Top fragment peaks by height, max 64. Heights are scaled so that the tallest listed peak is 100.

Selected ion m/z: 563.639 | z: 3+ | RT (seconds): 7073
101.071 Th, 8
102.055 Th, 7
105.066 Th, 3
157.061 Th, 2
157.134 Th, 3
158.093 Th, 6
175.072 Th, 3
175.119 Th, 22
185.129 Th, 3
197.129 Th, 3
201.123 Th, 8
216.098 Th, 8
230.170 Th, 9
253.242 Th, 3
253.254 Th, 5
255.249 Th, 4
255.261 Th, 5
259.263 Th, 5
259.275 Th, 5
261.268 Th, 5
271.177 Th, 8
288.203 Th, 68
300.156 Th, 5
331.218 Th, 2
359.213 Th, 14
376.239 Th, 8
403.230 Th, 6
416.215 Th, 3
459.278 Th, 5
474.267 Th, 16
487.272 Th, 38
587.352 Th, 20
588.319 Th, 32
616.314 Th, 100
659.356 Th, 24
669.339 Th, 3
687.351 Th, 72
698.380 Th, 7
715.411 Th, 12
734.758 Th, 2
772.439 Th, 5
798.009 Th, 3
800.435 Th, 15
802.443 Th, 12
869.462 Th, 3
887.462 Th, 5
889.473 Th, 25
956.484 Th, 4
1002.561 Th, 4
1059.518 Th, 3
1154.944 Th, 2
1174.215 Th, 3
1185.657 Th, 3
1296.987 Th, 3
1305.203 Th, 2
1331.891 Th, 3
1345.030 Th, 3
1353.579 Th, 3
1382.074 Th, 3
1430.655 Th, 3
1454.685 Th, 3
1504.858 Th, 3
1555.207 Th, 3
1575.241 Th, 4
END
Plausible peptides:
* (+229.16)-EQEALSSQLADLR [very strong]
Share of listed intensity explained: 86%
Cleavages seen: 12 of 12
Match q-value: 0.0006
Observed mass: 1687.895 Da
Residues the ladder does not order: none
Ion assignments:
101.071: immonium Q
102.055: immonium E
157.061: SS-H2O internal
157.134: AL-CO internal
158.093: y1-NH3
175.072: SS internal
175.119: y1
185.129: AL internal
201.123: LS internal
216.098: SQ internal
230.170: tag ion
271.177: y2-NH3
288.203: y2
300.156: LAD internal
331.218: a1
359.213: b1
403.230: y3
416.215: LSSQ internal
459.278: a2
474.267: y4
487.272: b2
587.352: y5
588.319: a3
616.314: b3
659.356: a4
669.339: b4-H2O
687.351: b4
698.380: y6-NH3
715.411: y6
772.439: a5
800.435: b5
802.443: y7
869.462: b6-H2O
887.462: b6
889.473: y8
956.484: b7-H2O
1002.561: y9

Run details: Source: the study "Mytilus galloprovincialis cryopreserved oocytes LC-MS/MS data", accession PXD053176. Sample origin: Mytilus galloprovincialis. Sample conditions: material: oocytes; multiplexed conditions: seawater control, DMSO 1.5 M, ethylene glycol 1.5 M, each cryoprotectant with flash freezing or monitored slow freezing; fraction: 2. The digest was prepared with trypsin. Run on LTQ Orbitrap Elite.